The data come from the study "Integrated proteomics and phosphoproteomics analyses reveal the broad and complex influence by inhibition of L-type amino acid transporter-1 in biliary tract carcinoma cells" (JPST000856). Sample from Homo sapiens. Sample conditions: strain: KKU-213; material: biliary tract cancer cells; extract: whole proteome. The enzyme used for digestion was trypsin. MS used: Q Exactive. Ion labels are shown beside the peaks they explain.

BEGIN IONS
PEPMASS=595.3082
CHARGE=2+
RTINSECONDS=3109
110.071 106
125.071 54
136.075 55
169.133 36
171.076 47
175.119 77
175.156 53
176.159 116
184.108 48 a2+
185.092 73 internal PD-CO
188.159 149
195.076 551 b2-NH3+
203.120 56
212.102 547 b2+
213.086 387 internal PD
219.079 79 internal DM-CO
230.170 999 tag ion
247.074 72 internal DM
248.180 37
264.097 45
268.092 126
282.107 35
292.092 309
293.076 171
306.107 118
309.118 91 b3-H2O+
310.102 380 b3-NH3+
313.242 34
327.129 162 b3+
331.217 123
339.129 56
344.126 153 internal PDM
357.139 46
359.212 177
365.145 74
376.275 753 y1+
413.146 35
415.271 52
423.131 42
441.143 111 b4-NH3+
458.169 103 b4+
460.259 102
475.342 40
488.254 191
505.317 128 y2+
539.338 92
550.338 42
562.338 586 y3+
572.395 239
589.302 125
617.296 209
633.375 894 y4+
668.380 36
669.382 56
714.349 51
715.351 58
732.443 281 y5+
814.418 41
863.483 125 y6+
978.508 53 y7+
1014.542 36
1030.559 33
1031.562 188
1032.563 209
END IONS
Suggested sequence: NPDMVAGEK[TMT6plex]
Probability: 0.99
Mods: a TMT 6/10/11-plex tag on K9
Mass error: +0.6 ppm
Intensity explained: 62%
Cleavages seen: 7 of 8
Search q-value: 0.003
Source protein: Eukaryotic translation initiation factor 2 subunit 2 (EIF2S2, P20042)
Location: 191-199
Protein's organism: Homo sapiens